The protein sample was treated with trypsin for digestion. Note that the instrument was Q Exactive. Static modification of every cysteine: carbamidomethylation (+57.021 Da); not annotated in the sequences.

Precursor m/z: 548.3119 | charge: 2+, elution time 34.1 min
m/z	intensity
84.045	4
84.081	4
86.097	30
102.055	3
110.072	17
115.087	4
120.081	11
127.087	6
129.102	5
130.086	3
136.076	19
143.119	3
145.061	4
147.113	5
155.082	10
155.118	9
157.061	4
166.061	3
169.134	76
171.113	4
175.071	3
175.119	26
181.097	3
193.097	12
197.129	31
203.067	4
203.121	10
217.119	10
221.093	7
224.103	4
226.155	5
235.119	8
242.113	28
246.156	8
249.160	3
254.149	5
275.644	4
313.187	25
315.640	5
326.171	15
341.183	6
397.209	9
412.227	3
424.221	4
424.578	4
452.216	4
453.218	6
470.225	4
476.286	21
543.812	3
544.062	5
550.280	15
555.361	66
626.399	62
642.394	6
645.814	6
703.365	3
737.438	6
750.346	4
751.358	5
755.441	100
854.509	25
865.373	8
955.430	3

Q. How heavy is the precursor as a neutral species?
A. Subtract 1.00728 from the m/z and multiply the result by 2: 1094.609 Da.

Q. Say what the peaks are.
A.
* 175.12 = y1 +R
* 246.16 = y2 +A
* 555.36 = y5 +PLV
* 626.40 = y6 +A
* 755.44 = y7 +E
* 854.51 = y8 +V
* 476.29 = y9++ +P
* 145.06 = b2 +SG
* 242.11 = b3 +P
* 341.18 = b4 +V
* 470.23 = b5 +E
* 737.44 = y7-H2O
* 224.10 = b3-H2O
* 452.22 = b5-H2O
* 313.19 = a4
* 127.09 = GP-CO internal
* 143.12 = VA-CO internal
* 155.08 = GP internal
* 169.13 = PV-CO internal
* 171.11 = VA internal
* 197.13 = PV internal
* 254.15 = GPV internal
* 326.17 = PVE internal
* 397.21 = PVEA internal
* 84.05 = immonium E-H2O
* 86.10 = immonium L/I
* 102.06 = immonium E

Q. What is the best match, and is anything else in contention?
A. SGPVEAPLVAR - 0.99

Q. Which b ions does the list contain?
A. b2, b3, b4 and b5.

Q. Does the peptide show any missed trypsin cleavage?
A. No missed sites.

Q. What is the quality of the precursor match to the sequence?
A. Theoretical m/z 548.3115; mass error +0.8 ppm.

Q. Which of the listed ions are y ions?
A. y1, y2, y5, y6, y7, y8 and y9.